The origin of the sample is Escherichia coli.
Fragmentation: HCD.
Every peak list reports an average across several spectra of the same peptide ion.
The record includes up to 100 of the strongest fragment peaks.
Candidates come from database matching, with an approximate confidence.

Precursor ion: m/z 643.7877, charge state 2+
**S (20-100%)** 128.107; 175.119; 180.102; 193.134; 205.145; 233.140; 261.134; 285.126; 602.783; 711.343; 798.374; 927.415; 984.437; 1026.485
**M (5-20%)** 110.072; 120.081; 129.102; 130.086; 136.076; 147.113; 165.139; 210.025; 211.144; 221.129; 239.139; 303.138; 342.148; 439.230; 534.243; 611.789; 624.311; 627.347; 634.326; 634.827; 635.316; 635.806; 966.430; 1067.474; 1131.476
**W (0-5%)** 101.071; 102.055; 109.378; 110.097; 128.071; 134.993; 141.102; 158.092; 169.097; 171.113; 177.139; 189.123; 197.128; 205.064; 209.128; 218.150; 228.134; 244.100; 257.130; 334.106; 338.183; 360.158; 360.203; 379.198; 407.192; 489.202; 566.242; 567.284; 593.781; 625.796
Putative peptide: [+42.0106]-LM[+15.9949]GESSGQTYR, confident, 99%
Mods: acetylation on the N-terminus and oxidation on M2
Molecular formula: C52H83N15O21S
Matched intensity: 50%
Bonds covered: 10 of 10
Protein's organism: Escherichia coli
Order not shown by the fragments: none
Ions assigned: 101.071 imm(Q); 102.055 imm(E); 128.107 a1+; 136.076 imm(Y); 158.092 y1-NH3+; 175.119 y1+; 205.064 int M[+15.9949]G; 239.139 b2-CH4SO+; 285.126 b2-H2O+; 303.138 b2+; 334.106 int M[+15.9949]GE; 338.183 y2+; 342.148 b3-H2O+; 360.158 b3+; 439.230 y3+; 489.202 b4+; 534.243 y10-CH4SO++; 566.242 y10++; 567.284 y4+; 611.789 precursor-CH4SO++; 624.311 y5+; 711.343 y6+; 798.374 y7+; 927.415 y8+; 966.430 y9-H2O+; 984.437 y9+; 1067.474 y10-CH4SO+; 1131.476 y10+